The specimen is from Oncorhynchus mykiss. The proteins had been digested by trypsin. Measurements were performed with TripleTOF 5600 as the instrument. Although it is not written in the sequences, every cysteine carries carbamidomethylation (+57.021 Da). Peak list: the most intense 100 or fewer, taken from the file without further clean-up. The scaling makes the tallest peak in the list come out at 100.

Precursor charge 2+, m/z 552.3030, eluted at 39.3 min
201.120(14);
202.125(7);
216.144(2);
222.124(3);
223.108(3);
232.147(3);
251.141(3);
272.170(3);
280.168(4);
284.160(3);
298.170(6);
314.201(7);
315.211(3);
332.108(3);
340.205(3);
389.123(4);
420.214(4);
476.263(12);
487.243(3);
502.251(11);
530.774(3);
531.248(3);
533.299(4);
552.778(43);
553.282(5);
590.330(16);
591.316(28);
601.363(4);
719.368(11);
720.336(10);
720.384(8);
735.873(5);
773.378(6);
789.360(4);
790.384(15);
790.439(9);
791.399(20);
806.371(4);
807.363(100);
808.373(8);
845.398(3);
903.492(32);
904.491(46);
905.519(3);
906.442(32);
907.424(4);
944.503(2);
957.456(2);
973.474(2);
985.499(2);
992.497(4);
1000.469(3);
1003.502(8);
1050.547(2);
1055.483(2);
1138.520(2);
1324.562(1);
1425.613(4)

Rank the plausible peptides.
{"TVLAEGLSGTR": "near certain, 99%"}

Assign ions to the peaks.
420.21 y4, 533.30 y5, 590.33 y6, 719.37 y7, 790.38 y8, 903.49 y9, 201.12 b2, 314.20 b3, 773.38 y8-NH3